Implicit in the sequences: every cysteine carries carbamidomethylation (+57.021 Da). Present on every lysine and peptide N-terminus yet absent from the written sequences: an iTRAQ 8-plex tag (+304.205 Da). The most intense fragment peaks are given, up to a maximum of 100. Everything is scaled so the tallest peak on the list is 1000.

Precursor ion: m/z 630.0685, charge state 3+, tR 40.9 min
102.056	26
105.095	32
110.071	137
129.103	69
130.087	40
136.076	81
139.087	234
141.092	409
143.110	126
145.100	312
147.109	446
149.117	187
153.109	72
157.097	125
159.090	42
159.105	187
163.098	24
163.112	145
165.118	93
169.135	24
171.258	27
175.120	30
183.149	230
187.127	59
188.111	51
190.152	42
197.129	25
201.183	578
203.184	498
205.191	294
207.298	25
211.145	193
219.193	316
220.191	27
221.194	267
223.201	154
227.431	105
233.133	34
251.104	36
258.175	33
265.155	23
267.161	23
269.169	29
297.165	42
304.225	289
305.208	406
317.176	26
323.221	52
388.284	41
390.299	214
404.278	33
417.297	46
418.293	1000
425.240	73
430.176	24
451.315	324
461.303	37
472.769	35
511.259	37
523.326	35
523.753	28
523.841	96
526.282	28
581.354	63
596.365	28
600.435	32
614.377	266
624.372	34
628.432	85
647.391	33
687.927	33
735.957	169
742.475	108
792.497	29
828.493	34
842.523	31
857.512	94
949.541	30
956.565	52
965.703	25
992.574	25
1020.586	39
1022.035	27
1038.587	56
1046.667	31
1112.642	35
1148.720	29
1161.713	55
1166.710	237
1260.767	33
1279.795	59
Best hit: LPIVDKYK
How sure: high
Modified residues: only the fixed ones
Molecular formula: C68[13C]21H150N19[15N]3O21
Theoretical neutral mass: 1887.1961 Da
Mass error: -6.6 ppm
Cleavages seen: 6 of 7
Neutral mass: 1887.184 Da
Residues the ladder does not order: P2-I3
Peak labels: 451.315: y1 | 614.377: y2 | 1046.667: y3 | 523.841: y3++ | 581.354: y4++ | 1260.767: y5 | 735.957: y7++ | 418.293: b1 | 628.432: b3 | 842.523: b5 | 596.365: y2-H2O | 390.299: a1 | 600.435: a3 | 425.240: int(PIVD) | 136.076: imm(Y) | 305.208: tag ion

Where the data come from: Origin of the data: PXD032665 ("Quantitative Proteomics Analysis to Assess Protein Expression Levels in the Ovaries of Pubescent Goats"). Source species: Capra hircus. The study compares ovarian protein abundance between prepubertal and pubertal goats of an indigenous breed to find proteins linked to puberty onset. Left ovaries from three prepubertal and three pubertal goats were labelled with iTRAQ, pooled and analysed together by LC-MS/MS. The sample: strain: Anhui white goat; material: ovary; itraq mix: prepubertal and pubertal ovaries. The proteins had been digested by trypsin. The instrument used was Q Exactive HF.